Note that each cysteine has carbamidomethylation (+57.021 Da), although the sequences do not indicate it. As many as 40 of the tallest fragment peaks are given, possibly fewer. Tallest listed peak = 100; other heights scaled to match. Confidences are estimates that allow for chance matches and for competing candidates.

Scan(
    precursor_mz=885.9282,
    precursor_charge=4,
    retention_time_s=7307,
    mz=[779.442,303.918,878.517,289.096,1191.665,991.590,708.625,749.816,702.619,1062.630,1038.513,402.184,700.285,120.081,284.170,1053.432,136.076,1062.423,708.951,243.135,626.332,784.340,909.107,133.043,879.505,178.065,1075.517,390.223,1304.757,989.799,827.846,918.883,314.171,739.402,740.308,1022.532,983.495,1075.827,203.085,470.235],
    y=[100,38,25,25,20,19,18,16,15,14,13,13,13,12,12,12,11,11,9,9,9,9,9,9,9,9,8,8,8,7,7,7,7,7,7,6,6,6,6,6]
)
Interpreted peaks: 284.170 (y2+), 470.235 (y4+), 779.442 (y7+), 390.223 (y7++), 878.517 (y8+), 991.590 (y9+), 1062.630 (y10+), 1191.665 (y11+), 1304.757 (y12+), 289.096 (b2+), 402.184 (b3+), 700.285 (b12++), 749.816 (b13++), 1062.423 (b19++), 827.846 (b15-H2O++), 1053.432 (b19-H2O++), 133.043 (a1+), 243.135 (LE internal), 314.171 (LEA internal), 136.076 (Y immonium)
Proposed sequence: CQIAGWGHMDENVSSYSNSLLEALVPLVADHK
Match confidence: probable
Modified residues: only the fixed ones
Formula: C154H238N42O50S2
Calculated mass: 3539.6813 Da
Mass error: +0.7 ppm
Share of listed intensity explained: 62%
Bond coverage: 13 of 31
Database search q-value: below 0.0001
Taxon: Mus musculus
Precursor neutral mass: 3539.684 Da
Residues the ladder does not order: C1-Q2, A4-N12, S14-S19, P26-V28, A29-D30, H31-K32

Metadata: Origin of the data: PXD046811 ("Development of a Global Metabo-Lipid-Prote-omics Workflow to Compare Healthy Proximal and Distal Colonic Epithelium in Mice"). Taxonomy: Mus musculus. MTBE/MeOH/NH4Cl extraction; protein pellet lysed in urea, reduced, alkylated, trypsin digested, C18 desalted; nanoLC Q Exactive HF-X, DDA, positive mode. Digestion: trypsin. MS/MS on Q Exactive HF-X, fragmentation by HCD.